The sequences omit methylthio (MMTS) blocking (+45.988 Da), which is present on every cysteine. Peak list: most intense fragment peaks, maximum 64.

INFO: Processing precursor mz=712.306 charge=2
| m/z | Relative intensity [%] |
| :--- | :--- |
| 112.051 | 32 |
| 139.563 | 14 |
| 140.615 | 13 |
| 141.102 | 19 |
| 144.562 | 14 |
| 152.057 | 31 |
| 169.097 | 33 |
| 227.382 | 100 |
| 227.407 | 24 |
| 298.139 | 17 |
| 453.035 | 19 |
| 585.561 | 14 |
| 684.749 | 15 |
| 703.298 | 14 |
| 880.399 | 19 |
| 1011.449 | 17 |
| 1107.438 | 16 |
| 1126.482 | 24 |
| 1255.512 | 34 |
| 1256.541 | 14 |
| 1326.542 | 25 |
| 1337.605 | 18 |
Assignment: PAEDMEEEQAFK, 90%
Mods: none
Monoisotopic mass: 1422.5973 Da
Share of listed intensity explained: 39%
From protein: Heterogeneous nuclear ribonucleoprotein K (HNRNPK, P61978)
Protein's organism: Homo sapiens
Observed mass: 1422.597 Da
Identified fragments: a2 at 141.10, b2 at 169.10, b3 at 298.14, parent-H2O^2 at 703.30, y7 at 880.40, y8 at 1011.45, y9 at 1126.48, y10 at 1255.51, y11 at 1326.54

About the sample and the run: The sample was prepared from Homo sapiens. Conditions of this sample: strain: HEK293T; material: whole-cell lysate; extract: none (whole-cell digest); pool: Control-PEROXO and HA-PEROXO cells combined, high pH fractionated. The proteins had been digested by trypsin. What were the spectra measured on? Q Exactive HF-X.